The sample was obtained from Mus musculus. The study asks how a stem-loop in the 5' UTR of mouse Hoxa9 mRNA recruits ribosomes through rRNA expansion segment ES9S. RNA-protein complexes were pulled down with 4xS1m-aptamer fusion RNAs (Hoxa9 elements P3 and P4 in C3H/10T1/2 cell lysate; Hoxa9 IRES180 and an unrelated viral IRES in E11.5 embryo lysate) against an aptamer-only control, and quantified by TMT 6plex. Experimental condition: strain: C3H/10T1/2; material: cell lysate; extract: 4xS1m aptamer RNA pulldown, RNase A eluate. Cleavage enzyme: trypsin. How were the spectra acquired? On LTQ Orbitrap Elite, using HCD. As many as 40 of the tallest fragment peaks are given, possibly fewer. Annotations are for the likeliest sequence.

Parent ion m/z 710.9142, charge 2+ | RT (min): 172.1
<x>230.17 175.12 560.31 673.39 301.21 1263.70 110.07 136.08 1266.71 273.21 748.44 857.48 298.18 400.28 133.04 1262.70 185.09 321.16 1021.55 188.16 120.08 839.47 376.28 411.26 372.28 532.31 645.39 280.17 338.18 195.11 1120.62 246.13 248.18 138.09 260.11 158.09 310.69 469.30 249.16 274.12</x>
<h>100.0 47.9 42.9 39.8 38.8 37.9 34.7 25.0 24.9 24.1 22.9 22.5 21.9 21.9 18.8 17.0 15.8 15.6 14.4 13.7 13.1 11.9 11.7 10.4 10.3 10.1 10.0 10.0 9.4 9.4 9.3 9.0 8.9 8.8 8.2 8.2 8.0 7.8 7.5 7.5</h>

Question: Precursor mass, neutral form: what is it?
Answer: Take the m/z, subtract 1.00728, multiply what remains by 2, and you get 1419.814 Da.

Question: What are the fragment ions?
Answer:
175.12 y1
338.18 y2
748.44 y6
1021.55 y8
1120.62 y9
301.21 b1
400.28 b2
560.31 b3
673.39 b4
857.48 b6
158.09 y1-17
321.16 y2-17
839.47 b6-18
273.21 a1
372.28 a2
532.31 a3
645.39 a4
185.09 internal PS
246.13 internal C(cam)L-28
260.11 internal VC(cam)
274.12 internal C(cam)L
280.17 internal LPS-18
298.18 internal LPS
411.26 internal LPSI
133.04 imm C(cam)
136.08 imm Y
230.17 whole tag

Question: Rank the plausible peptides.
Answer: (tmt)-AVC(cam)LPSILYR
How sure: secure